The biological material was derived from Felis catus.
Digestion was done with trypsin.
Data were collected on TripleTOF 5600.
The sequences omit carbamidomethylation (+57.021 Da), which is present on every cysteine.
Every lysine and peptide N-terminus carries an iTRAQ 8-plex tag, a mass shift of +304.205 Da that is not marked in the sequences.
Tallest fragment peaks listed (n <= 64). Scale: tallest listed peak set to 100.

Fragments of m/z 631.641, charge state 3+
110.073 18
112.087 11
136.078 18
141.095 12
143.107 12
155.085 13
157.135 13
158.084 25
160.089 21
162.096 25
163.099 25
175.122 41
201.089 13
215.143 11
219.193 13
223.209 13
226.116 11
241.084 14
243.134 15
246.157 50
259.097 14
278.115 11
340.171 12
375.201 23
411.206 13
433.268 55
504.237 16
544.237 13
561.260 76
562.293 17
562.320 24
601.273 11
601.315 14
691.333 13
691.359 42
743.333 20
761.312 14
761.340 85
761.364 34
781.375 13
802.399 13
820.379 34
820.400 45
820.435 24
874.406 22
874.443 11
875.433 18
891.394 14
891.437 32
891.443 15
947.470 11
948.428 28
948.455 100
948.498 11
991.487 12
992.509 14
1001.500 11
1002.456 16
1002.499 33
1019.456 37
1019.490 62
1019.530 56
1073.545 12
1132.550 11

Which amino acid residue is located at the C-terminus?
Arginine, written R.

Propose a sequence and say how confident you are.
QEEEAGALEAGEEAR (confident, 99%)

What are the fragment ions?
{"y1": 175.122, "y2": 246.157, "y3": 375.201, "y4": 504.237, "y5": 561.260, "y7": 761.340, "y8": 874.443, "y10": 1002.499, "b1": 433.268, "b2": 562.320, "b3": 691.359, "b4": 820.400, "b5": 891.437, "b6": 948.455, "b7": 1019.490, "y5-NH3": 544.237, "y7-H2O": 743.333, "b4-H2O": 802.399, "b5-NH3": 874.406, "b7-H2O": 1001.500, "b7-NH3": 1002.456, "internal-EA": 201.089, "internal-LE": 243.134, "immonium R-NH3": 112.087}

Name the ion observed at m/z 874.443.
The ion y8 gives the peak at m/z 874.443; it corresponds to the last 8 residues (LEAGEEAR), charge 1+.

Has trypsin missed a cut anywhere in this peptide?
The peptide contains none.

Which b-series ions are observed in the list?
b1, b2, b3, b4, b5, b6 and b7.

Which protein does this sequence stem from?
Myosin heavy chain 14 (MYH14, A0ABI8A7B1), residues 1348 to 1362.